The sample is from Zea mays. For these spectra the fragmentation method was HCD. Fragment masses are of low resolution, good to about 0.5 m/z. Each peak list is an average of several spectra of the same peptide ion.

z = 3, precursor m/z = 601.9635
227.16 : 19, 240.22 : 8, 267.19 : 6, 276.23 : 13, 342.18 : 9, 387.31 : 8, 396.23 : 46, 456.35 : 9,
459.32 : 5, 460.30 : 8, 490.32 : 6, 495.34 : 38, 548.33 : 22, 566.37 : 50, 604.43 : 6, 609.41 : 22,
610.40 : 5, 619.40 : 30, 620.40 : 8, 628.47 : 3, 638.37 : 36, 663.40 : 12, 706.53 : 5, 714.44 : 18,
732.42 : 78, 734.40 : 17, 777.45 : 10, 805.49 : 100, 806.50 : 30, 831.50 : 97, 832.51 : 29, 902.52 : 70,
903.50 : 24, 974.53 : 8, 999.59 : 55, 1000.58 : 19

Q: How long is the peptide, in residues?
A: It has 17 residues.

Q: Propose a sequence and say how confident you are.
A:
1. EEHVAAPAPAVEETPEK (confidence 98%)

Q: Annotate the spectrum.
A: y2 = 276.23, b3 = 396.23, y4-H2O = 456.35, b4 = 495.34, b5-H2O = 548.33, b5 = 566.37, a6 = 609.41, b6-H2O = 619.40, b6-H2O 13C = 620.40, a7 = 706.53, y6-H2O = 714.44, y6 = 732.42, b7 = 734.40, a8 = 777.45, b8 = 805.49, b8 13C = 806.50, y7 = 831.50, y7 13C = 832.51, y8 or b9 = 902.52, y9 = 999.59, y9 13C = 1000.58

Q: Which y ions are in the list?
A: y2, y6, y7 and y9.

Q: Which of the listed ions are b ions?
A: b3, b4, b5, b7 and b8.